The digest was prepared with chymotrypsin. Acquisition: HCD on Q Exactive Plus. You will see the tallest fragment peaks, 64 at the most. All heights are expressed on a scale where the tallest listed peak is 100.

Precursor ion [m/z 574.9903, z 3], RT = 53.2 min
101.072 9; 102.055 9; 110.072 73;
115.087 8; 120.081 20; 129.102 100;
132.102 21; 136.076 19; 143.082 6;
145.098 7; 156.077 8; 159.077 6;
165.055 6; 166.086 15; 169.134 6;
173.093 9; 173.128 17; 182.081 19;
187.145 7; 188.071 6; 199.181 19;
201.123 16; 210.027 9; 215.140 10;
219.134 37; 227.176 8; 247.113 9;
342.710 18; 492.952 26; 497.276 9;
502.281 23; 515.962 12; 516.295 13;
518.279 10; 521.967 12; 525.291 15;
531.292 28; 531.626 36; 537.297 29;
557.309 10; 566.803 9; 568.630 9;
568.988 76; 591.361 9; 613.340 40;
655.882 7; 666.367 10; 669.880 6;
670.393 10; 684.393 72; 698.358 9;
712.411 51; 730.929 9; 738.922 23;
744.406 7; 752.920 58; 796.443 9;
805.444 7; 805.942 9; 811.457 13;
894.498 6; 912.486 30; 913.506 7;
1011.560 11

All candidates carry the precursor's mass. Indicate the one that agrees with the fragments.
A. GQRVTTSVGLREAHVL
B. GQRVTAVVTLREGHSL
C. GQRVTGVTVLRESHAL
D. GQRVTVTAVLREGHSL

(B)
b and y ions that find a matching peak: 3 for A, 12 for B, 2 for C and 9 for D.

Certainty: 99%
Peak identities: y1 at 132.102; y2 at 219.134; y6 at 698.358; y8 at 912.486; y9 at 1011.560; b6 at 613.340; b7 at 712.411; b11++ at 591.361; b12++ at 655.882; b13++ at 684.393; b14++ at 752.920; b15++ at 796.443; y2-H2O at 201.123; y9-H2O++ at 497.276; b14-NH3++ at 744.406; precursor-H2O+++ at 568.988; int(TA-CO) at 145.098; int(TA) at 173.093; int(TL-CO) at 187.145; int(TL) at 215.140; Imm-Q at 101.072; Imm-E at 102.055; Imm-H at 110.072